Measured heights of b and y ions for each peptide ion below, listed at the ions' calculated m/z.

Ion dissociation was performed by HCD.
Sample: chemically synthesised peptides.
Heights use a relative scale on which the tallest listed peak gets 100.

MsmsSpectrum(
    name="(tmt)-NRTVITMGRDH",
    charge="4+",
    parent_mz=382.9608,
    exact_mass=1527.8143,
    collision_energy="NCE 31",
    ms2=[
    (156.077,95,"y1"),
    (242.617,7,"y4^2+"),
    (250.661,17,"b2^2+"),
    (271.104,12,"y2"),
    (301.185,22,"b3^2+"),
    (308.137,12,"y5^2+"),
    (344.213,12,"b1"),
    (350.719,98,"b4^2+"),
    (358.661,15,"y6^2+"),
    (407.261,80,"b5^2+"),
    (415.203,10,"y7^2+"),
    (420.247,12,"b9^3+"),
    (427.205,5,"y3"),
    (457.785,66,"b6^2+"),
    (458.589,49,"b10^3+"),
    (484.226,100,"y4"),
    (523.305,2,"b7^2+"),
    (551.816,2,"b8^2+"),
    (615.267,39,"y5"),
    (700.430,2,"b4"),
    (716.314,32,"y6"),
    (829.398,2,"y7")
]
)

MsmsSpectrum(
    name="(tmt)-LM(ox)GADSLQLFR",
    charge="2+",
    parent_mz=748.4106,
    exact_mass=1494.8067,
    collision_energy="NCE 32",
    ms2=[
    (175.119,43,"y1"),
    (322.187,6,"y2"),
    (343.254,52,"b1"),
    (490.290,10,"b2"),
    (547.311,3,"b3"),
    (563.330,3,"y4"),
    (618.348,4,"b4"),
    (676.414,6,"y5"),
    (733.375,37,"b5"),
    (763.446,100,"y6"),
    (820.407,14,"b6"),
    (878.473,8,"y7"),
    (933.491,15,"b7"),
    (949.510,5,"y8"),
    (1006.532,30,"y9"),
    (1061.550,25,"b8"),
    (1153.567,16,"y10"),
    (1174.634,14,"b9"),
    (1321.702,10,"b10")
]
)

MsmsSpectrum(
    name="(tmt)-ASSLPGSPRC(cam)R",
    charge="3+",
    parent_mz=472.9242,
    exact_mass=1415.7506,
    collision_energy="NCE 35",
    ms2=[
    (175.119,21,"y1"),
    (294.655,14,"y4^2+"),
    (301.207,8,"b1"),
    (335.150,6,"y2"),
    (338.171,5,"y5^2+"),
    (366.682,2,"y6^2+"),
    (388.239,11,"b2"),
    (415.208,44,"y7^2+"),
    (471.751,6,"y8^2+"),
    (475.271,100,"b3"),
    (515.267,6,"y9^2+"),
    (541.811,6,"b9^2+"),
    (558.783,17,"y10^2+"),
    (588.355,51,"b4"),
    (621.827,9,"b10^2+"),
    (675.336,2,"y5"),
    (732.357,3,"y6"),
    (742.430,5,"b6"),
    (829.410,11,"y7")
]
)

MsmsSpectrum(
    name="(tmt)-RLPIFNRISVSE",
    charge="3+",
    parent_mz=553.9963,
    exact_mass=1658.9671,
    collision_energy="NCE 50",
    ms2=[
    (148.060,94,"y1"),
    (193.639,100,"b1^2+"),
    (235.092,42,"y2"),
    (250.181,6,"b2^2+"),
    (298.708,20,"b3^2+"),
    (355.250,25,"b4^2+"),
    (386.271,38,"b1"),
    (428.784,21,"b5^2+"),
    (485.805,42,"b6^2+"),
    (499.355,5,"b2"),
    (563.856,5,"b7^2+"),
    (596.408,4,"b3"),
    (620.398,1,"b8^2+"),
    (709.492,10,"b4"),
    (713.448,5,"b10^2+"),
    (804.421,6,"y7"),
    (856.561,7,"b5"),
    (951.489,10,"y8"),
    (970.604,21,"b6"),
    (1161.626,4,"y10"),
    (1274.710,2,"y11")
]
)

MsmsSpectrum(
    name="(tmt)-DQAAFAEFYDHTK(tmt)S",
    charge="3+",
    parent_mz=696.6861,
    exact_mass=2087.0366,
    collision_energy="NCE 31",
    ms2=[
    (345.197,21,"b1"),
    (351.211,86,"y4^2+"),
    (408.724,36,"y5^2+"),
    (463.308,70,"y2"),
    (473.256,14,"b2"),
    (490.256,30,"y6^2+"),
    (544.293,25,"b3"),
    (563.790,44,"y7^2+"),
    (564.355,100,"y3"),
    (615.330,79,"b4"),
    (628.311,11,"y8^2+"),
    (663.830,8,"y9^2+"),
    (701.414,76,"y4"),
    (737.364,5,"y10^2+"),
    (762.398,57,"b5"),
    (762.852,14,"b11^2+"),
    (772.883,3,"y11^2+"),
    (808.401,5,"y12^2+"),
    (813.375,11,"b12^2+"),
    (816.441,56,"y5"),
    (833.435,40,"b6"),
    (962.478,78,"b7"),
    (979.505,25,"y6"),
    (1109.547,22,"b8"),
    (1126.573,8,"y7"),
    (1255.616,2,"y8"),
    (1272.610,5,"b9"),
    (1387.637,13,"b10")
]
)

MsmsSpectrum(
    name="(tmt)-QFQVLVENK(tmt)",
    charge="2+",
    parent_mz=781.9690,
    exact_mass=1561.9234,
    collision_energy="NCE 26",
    ms2=[
    (358.229,100,"b1"),
    (376.276,29,"y1"),
    (490.319,66,"y2"),
    (505.297,49,"b2"),
    (619.361,76,"y3"),
    (633.356,81,"b3"),
    (718.430,63,"y4"),
    (732.424,87,"b4"),
    (831.514,99,"y5"),
    (845.508,80,"b5"),
    (930.582,49,"y6"),
    (944.577,63,"b6"),
    (1058.641,43,"y7"),
    (1073.619,48,"b7"),
    (1187.662,17,"b8"),
    (1205.709,92,"y8")
]
)

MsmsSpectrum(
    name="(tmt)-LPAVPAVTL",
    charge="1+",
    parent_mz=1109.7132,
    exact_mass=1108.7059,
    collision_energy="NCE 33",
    ms2=[
    (233.150,2,"y2"),
    (332.218,2,"y3"),
    (343.254,65,"b1"),
    (440.307,4,"b2"),
    (500.308,24,"y5"),
    (511.344,58,"b3"),
    (599.376,2,"y6"),
    (610.413,100,"b4"),
    (707.465,1,"b5"),
    (767.466,8,"y8"),
    (778.502,10,"b6"),
    (877.571,9,"b7"),
    (978.619,4,"b8")
]
)

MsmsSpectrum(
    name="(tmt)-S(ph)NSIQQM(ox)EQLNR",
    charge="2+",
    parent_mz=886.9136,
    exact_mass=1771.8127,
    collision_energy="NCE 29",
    ms2=[
    (175.119,79,"y1"),
    (289.162,27,"y2"),
    (397.169,100,"b1"),
    (402.246,31,"y3"),
    (511.211,21,"b2"),
    (530.305,80,"y4"),
    (598.244,21,"b3"),
    (659.347,37,"y5"),
    (711.328,26,"b4"),
    (839.386,75,"b5"),
    (934.441,39,"y7"),
    (967.445,28,"b6"),
    (1062.500,52,"y8"),
    (1114.480,14,"b7"),
    (1175.584,25,"y9"),
    (1243.523,17,"b8"),
    (1262.616,22,"y10"),
    (1376.659,36,"y11"),
    (1598.708,11,"b11")
]
)

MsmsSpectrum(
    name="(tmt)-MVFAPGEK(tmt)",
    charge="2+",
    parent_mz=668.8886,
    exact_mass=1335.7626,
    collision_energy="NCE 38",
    ms2=[
    (330.200,3,"y4^2+"),
    (361.211,61,"b1"),
    (376.276,24,"y1"),
    (460.279,47,"b2"),
    (505.318,2,"y2"),
    (562.340,7,"y3"),
    (607.348,43,"b3"),
    (659.393,100,"y4"),
    (678.385,42,"b4"),
    (730.430,24,"y5"),
    (832.459,2,"b6"),
    (877.498,17,"y6"),
    (961.501,2,"b7"),
    (976.567,8,"y7")
]
)

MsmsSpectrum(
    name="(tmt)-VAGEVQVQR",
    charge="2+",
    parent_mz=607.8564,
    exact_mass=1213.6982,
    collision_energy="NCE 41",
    ms2=[
    (175.119,100,"y1"),
    (303.178,9,"y2"),
    (329.239,26,"b1"),
    (400.276,11,"b2"),
    (402.246,4,"y3"),
    (457.297,6,"b3"),
    (530.305,5,"y4"),
    (586.340,54,"b4"),
    (629.373,16,"y5"),
    (685.408,27,"b5"),
    (813.467,31,"b6"),
    (815.437,11,"y7"),
    (886.474,20,"y8"),
    (912.535,4,"b7")
]
)

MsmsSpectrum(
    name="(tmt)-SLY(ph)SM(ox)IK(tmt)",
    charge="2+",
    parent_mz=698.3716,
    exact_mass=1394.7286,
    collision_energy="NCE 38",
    ms2=[
    (317.202,67,"b1"),
    (376.276,100,"y1"),
    (430.286,39,"b2"),
    (489.360,35,"y2"),
    (636.395,3,"y3"),
    (673.316,27,"b3"),
    (723.427,7,"y4"),
    (760.348,13,"b4"),
    (907.383,6,"b5"),
    (966.457,4,"y5"),
    (1020.467,6,"b6")
]
)

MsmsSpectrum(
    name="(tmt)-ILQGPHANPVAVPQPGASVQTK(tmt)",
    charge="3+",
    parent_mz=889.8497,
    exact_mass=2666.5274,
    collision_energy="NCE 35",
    ms2=[
    (343.254,11,"b1"),
    (376.276,27,"y1"),
    (438.269,41,"b6^2+"),
    (456.338,5,"b2"),
    (473.787,24,"b7^2+"),
    (477.323,17,"y2"),
    (508.801,17,"y8^2+"),
    (530.809,100,"b8^2+"),
    (579.335,43,"b9^2+"),
    (584.397,11,"b3"),
    (605.382,24,"y3"),
    (621.356,3,"y10^2+"),
    (628.869,22,"b10^2+"),
    (641.418,22,"b4"),
    (664.388,22,"b11^2+"),
    (704.450,10,"y4"),
    (713.922,3,"b12^2+"),
    (791.482,9,"y5"),
    (826.478,2,"b14^2+"),
    (862.520,4,"y6"),
    (875.530,12,"b6"),
    (919.541,8,"y7"),
    (946.567,9,"b7"),
    (1016.594,70,"y8"),
    (1060.610,23,"b8"),
    (1144.652,2,"y9"),
    (1241.705,39,"y10"),
    (1327.768,10,"b11")
]
)

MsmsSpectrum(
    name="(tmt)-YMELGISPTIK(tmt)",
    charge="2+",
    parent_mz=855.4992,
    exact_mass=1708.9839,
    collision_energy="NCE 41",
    ms2=[
    (376.276,77,"y1"),
    (393.234,80,"b1"),
    (489.360,26,"y2"),
    (524.274,48,"b2"),
    (529.345,3,"y8^2+"),
    (590.407,8,"y3"),
    (653.317,100,"b3"),
    (687.460,57,"y4"),
    (766.401,36,"b4"),
    (774.492,32,"y5"),
    (823.422,82,"b5"),
    (887.576,3,"y6"),
    (936.506,21,"b6"),
    (944.598,12,"y7"),
    (1023.538,16,"b7"),
    (1057.682,5,"y8"),
    (1186.724,2,"y9"),
    (1221.639,2,"b9"),
    (1317.765,2,"y10"),
    (1334.723,1,"b10")
]
)

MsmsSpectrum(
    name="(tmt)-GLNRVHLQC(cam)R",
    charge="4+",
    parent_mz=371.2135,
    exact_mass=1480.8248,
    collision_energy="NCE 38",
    ms2=[
    (175.119,30,"y1"),
    (287.192,20,"b1"),
    (302.854,1,"b6^3+"),
    (335.150,30,"y2"),
    (335.714,100,"b4^2+"),
    (357.179,5,"y5^2+"),
    (385.248,15,"b5^2+"),
    (400.276,16,"b2"),
    (453.777,43,"b6^2+"),
    (463.208,43,"y3"),
    (510.319,3,"b7^2+"),
    (514.319,8,"b3"),
    (541.785,3,"y8^2+"),
    (576.292,15,"y4"),
    (598.327,1,"y9^2+"),
    (670.420,1,"b4"),
    (713.351,2,"y5"),
    (769.488,4,"b5")
]
)